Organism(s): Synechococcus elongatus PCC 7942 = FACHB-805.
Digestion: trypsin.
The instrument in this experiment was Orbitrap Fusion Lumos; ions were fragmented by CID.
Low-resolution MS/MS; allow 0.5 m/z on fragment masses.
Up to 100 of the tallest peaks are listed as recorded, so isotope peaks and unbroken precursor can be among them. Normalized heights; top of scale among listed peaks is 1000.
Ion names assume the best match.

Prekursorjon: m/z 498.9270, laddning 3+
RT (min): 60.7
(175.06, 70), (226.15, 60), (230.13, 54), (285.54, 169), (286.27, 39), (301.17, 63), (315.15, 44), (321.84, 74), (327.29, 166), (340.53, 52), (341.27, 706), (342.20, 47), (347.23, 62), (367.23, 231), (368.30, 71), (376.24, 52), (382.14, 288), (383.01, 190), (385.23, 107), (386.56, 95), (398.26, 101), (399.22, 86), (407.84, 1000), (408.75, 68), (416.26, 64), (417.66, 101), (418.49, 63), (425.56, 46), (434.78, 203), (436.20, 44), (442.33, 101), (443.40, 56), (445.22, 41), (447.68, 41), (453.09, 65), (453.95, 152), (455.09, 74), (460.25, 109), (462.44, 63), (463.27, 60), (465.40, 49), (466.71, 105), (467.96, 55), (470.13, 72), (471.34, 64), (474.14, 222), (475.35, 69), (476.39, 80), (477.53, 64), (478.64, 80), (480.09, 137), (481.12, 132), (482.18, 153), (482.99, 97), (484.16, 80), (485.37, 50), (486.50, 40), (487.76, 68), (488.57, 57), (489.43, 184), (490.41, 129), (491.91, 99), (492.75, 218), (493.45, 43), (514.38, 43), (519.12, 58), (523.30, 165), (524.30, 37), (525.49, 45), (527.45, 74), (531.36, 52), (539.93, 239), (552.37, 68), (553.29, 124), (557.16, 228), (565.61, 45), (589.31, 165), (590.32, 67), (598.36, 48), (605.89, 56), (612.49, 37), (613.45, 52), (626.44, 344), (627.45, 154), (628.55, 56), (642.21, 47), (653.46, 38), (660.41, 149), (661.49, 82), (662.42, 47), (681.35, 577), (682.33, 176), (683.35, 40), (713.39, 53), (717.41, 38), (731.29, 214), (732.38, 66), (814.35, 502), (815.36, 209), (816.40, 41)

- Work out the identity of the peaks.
  175.06 y1, 347.23 y3, 460.25 y4, 589.31 y5, 717.41 y6, 814.35 y7, 407.84 y7 2+, 367.23 b1, 553.29 b2, 681.35 b3, 341.27 b3 2+, 453.95 b5 2+, 442.33 y4-H2O, 368.30 b1 iso1, 590.32 y5 iso1, 682.33 b3 iso1, 815.36 y7 iso1

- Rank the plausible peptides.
  #1 [TMT6plex]-HWQPQELGDR | 99%

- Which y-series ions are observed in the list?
  y1, y3, y4, y5, y6 and y7.

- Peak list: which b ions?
  b1, b2, b3 and b5.